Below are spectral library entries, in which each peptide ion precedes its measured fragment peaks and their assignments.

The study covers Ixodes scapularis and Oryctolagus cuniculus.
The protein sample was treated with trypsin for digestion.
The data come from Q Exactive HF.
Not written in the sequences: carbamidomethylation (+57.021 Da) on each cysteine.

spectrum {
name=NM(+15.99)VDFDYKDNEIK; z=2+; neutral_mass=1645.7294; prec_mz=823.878
MZ|relative abundance|label
122.082|100|
129.103|10|y1-H2O
130.087|6|y1-NH3
136.077|5|immonium Y
147.114|11|y1
170.094|8|
175.120|6|
181.062|20|
182.070|5|
198.089|9|b2-CH4SO
201.124|3|
235.109|3|
245.060|7|b2-NH3
249.100|4|
260.199|13|y2
262.087|43|b2
293.114|3|
297.158|10|b3-CH4SO
304.164|7|
308.091|4|
349.186|6|
361.157|6|b3
378.131|3|int(DFD)
451.740|4|
464.214|4|
476.183|5|b4
503.286|11|y4
600.298|5|y5-H2O
611.286|6|
618.317|7|y5
619.312|3|
684.815|4|
693.333|3|y11++
734.857|3|
739.347|4|
740.354|5|
746.417|6|y6
782.501|5|
783.367|6|
783.859|4|
791.878|13|p-CH4SO++
792.409|62|
815.370|7|p-NH3++
825.493|22|
902.464|3|
908.402|8|
909.479|15|y7
924.417|6|
925.407|3|
1024.497|11|y8
1039.454|10|
1045.460|3|
1110.478|6|
1111.502|4|
1126.481|3|
1171.573|14|y9
1173.560|4|
1269.573|3|y10-NH3
1280.656|4|
1281.636|9|
1286.600|21|y10
1288.583|6|
1385.671|12|y11
1525.680|8|
}
Confidence in the match: secure, 99%

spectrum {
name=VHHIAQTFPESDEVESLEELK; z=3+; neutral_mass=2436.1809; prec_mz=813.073
MZ|relative abundance|label
199.109|32|int(PE-CO)
221.130|8|
223.157|7|int(HI-CO)
227.104|59|int(PE)
237.136|22|b2
251.152|14|int(HI)
259.094|8|int(EE)
260.199|26|y2
275.127|7|int(HH)
314.136|28|int(PES)
332.111|9|int(ESD)
343.693|10|b6++
356.186|11|b3-H2O
371.233|17|y3-H2O
374.197|41|b3
385.212|31|b7-H2O++
389.243|14|y3
394.217|25|b7++
411.154|15|
416.207|18|
429.164|53|int(PESD)
444.749|9|
445.245|8|
450.248|10|int(HIAQ)
453.754|12|
458.746|24|b8-H2O++
467.751|21|b8++
487.289|27|
500.274|9|y4-H2O
518.286|26|y4
533.287|12|
540.197|9|
558.208|30|int(PESDE)
558.318|32|b5
631.371|18|y5
657.276|15|int(PESDEV)
670.351|10|
686.378|38|b6
698.365|8|
718.403|67|y6
743.351|20|y13-H2O++
746.352|9|b13++
752.362|61|y13++
769.416|66|b7-H2O
786.320|10|
787.431|39|b7
821.409|8|
829.436|20|y7-H2O
847.447|100|y7
888.495|9|
890.480|11|
906.502|17|a8
916.486|78|b8-H2O
934.497|85|b8
946.516|58|y8
1057.548|11|y9-H2O
1075.560|31|y9
1160.594|8|b10
1190.586|31|y10
1244.527|8|
1277.620|71|y11
1406.665|21|y12
1485.702|8|y13-H2O
1503.717|75|y13
}
Confidence in the match: secure, 99%

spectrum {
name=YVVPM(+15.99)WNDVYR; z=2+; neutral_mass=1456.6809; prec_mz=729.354
MZ|relative abundance|label
101.072|6|
102.056|6|
104.071|9|
110.072|16|
115.088|4|
120.082|36|
122.082|55|
129.103|24|
130.087|5|
136.077|58|immonium Y
143.119|5|
147.114|10|
153.104|9|
159.093|7|immonium W
159.114|5|
169.135|4|int(VP-CO)
171.150|6|
173.129|4|
175.120|17|y1
181.098|8|
183.114|4|
183.150|4|
187.109|5|
197.130|4|int(VP)
199.181|5|
200.104|6|
201.125|12|
207.114|20|
226.120|5|
235.111|12|
235.146|93|a2
245.097|20|int(PM(+15.99))
263.141|100|b2
308.091|13|
320.162|5|
336.121|4|
338.183|6|y2
347.173|5|
356.072|5|
359.031|14|
360.031|15|
361.029|11|
362.208|4|b3
403.200|22|
429.091|5|
430.091|7|
437.253|15|y3
467.360|5|
500.224|4|y7++
502.270|9|
516.752|25|y8-CH4SO++
548.752|59|y8++
552.282|5|y4
598.286|4|y9++
605.825|6|
659.832|5|
660.249|4|int(PM(+15.99)WND)
666.326|10|y5
852.405|38|y6
881.471|8|
935.445|9|y7-CH4SO
999.442|9|y7
1032.499|27|y8-CH4SO
1096.498|19|y8
}
Confidence in the match: secure, 99%